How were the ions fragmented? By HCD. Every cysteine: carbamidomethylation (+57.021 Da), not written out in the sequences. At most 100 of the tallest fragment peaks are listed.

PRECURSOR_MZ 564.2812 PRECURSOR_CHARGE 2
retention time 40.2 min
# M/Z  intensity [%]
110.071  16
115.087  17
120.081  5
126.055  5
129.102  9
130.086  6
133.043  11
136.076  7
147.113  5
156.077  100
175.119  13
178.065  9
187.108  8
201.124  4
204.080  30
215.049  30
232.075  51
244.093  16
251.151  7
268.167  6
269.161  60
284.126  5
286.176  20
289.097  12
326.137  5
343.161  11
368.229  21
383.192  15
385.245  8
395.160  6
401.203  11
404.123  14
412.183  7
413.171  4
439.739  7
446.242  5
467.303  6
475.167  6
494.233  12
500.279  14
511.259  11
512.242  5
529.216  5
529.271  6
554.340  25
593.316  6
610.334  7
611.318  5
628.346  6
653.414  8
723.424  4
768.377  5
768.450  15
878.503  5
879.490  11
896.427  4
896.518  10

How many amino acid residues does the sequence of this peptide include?
10 residues long.

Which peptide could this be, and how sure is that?
#1 ACQDVSVVIH	99%

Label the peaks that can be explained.
156.077 y1
269.161 y2
232.075 b2
204.080 a2
368.229 y3
286.176 VSV internal
110.071 imm H
244.093 QD internal
404.123 CQD internal
289.097 CQ internal
343.161 QDV internal
133.043 imm C(cam)
401.203 DVSV internal
187.108 VS internal
385.245 VSVV internal
439.739 y8-H2O²⁺
251.151 y2-H2O
268.167 VSV-H2O internal
467.303 y4

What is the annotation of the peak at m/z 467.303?
The identity of the m/z 467.303 peak is y4: the last 4 residues (VVIH), charge 1+.

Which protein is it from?
3 beta-hydroxysteroid dehydrogenase/Delta 5-->4-isomerase type 2 (HSD3B2, P26439), residues 71 to 80.

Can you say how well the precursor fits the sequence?
theoretical_mz=564.2793; error=+3.3 ppm.

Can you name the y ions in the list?
y1, y2, y3 and y4.